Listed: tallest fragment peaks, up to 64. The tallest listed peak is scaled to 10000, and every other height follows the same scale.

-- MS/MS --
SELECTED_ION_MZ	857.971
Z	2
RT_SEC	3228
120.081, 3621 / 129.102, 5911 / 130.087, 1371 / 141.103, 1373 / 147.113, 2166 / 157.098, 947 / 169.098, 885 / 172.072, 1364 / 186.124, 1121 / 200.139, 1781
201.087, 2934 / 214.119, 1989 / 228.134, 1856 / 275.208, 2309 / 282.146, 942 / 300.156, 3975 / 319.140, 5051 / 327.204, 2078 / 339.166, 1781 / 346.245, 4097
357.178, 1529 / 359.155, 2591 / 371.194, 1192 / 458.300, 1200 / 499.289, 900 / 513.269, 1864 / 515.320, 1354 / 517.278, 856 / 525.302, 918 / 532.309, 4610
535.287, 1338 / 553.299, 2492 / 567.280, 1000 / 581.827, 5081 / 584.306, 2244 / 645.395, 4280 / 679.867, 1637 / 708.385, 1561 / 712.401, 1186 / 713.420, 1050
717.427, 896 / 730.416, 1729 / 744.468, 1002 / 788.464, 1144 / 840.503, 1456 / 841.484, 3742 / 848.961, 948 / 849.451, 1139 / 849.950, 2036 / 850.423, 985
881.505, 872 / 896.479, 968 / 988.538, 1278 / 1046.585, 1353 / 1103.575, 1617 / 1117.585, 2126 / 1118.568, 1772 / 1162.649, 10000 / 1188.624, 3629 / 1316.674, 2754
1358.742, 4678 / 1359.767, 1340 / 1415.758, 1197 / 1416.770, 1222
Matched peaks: y1 +K = 147.113; y5 = 515.320; y7 +PT = 713.420; y9 +PA = 881.505; y12 +PPS = 1162.649; y12^2 = 581.827; y15^2 +TPV = 730.416; b2 +AP = 169.098; b4 +ST = 357.178; b6 +PV = 553.299; y1-18 = 129.102; y1-17 = 130.087; b4-18 = 339.166; b6-18 = 535.287; a2 = 141.103; a3 = 228.134; a6 = 525.302; prec-18^2 = 848.961; internal-PPS = 282.146
Best hit: APSTPVPPSPAPTPGLTK
Probability correct: 0.90
Theoretical neutral mass: 1713.9301 Da; Share of listed intensity explained: 32%; Bond coverage: 8 of 17; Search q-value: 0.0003; Organism: Mus musculus; Order not shown by the fragments: A1-P2, P5-V6, P7-S9, P10-A11, P12-T13, P14-T17
Likely also present: EAVVQAEEAAAEITRK/2 at m/z 857.95, with b2 = 201.087; b3 = 300.156; y6 = 717.427; y7 = 788.464; y9 = 988.538; y10 = 1117.585; y11 = 1188.624; y12 = 1316.674; y13 = 1415.758

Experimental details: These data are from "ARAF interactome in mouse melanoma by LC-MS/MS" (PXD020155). Species: Mus musculus. Conditions of this sample: strain: NRAS-mutated mouse melanoma cells; material: cultured melanoma cells; medium: HAM F-12 with 10% fetal bovine serum; extract: anti-ARAF immunoprecipitation, on-bead tryptic digest. Protein cleavage by trypsin. Spectra from Q Exactive HF-X, fragmentation method HCD.